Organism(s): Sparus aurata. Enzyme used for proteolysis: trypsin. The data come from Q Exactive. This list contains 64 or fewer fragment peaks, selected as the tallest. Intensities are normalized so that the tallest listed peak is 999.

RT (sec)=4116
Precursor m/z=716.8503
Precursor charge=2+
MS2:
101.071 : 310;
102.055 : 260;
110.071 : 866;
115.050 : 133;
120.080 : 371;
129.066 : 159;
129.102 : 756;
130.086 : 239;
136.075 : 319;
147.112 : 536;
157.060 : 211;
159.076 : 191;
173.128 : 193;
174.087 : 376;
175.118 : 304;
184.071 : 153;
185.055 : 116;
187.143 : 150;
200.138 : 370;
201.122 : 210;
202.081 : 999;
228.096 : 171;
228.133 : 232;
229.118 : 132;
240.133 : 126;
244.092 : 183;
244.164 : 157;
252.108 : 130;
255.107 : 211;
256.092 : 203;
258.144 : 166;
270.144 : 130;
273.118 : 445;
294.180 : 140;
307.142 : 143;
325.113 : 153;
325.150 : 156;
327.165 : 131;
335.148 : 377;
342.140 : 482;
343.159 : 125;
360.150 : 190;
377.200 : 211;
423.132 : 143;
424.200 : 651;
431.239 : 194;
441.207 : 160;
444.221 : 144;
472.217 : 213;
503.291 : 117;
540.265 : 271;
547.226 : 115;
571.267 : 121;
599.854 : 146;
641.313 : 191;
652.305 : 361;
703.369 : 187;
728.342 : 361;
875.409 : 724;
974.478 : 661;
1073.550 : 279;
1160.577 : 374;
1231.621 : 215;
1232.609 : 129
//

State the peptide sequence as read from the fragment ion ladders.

At charge 2+, a precursor m/z of 716.8503 gives a neutral mass of 1431.686 Da.

y ions, from the C-terminus, starting at water plus a proton (19.018):
y1 147.112: +128.094 = K
y3 377.200: +230.088 = a gap, perhaps E + T
y4 540.265: +163.065 = Y
y5 641.313: +101.048 = T
y6 728.342: +87.029 = S
y7 875.409: +147.067 = F
y8 974.478: +99.069 = V
y9 1073.550: +99.072 = V
y10 1160.577: +87.027 = S
y11 1231.621: +71.044 = A
From the last y ion to the whole peptide (MH+): 201.07 = a gap, perhaps N + S

With a proton (1.007) as the starting point, the b ladder from the N-terminus reads:
b2 202.081: +201.074 = a gap, perhaps N + S
b3 273.118: +71.037 = A
b4 360.150: +87.032 = S

That gives <gap 201.074>ASVVFSTY<gap 230.088>K; these steps do not settle the rest.

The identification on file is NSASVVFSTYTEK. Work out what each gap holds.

201.074 Da is NS, whose residues add up to 201.075.
230.088 Da is TE, whose residues add up to 230.090.
The peptide's calculated mass is 1431.688 Da.

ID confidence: 99%
Annotation: 147.11 y1, 377.20 y3, 540.27 y4, 641.31 y5, 728.34 y6, 875.41 y7, 974.48 y8, 1073.55 y9, 1160.58 y10, 1231.62 y11, 202.08 b2, 273.12 b3, 360.15 b4, 129.10 y1-H2O, 130.09 y1-NH3, 258.14 y2-H2O, 184.07 b2-H2O, 185.06 b2-NH3, 255.11 b3-H2O, 256.09 b3-NH3, 342.14 b4-H2O, 441.21 b5-H2O, 174.09 a2, 159.08 internal SA, 102.06 E immonium, 120.08 F immonium, 136.08 Y immonium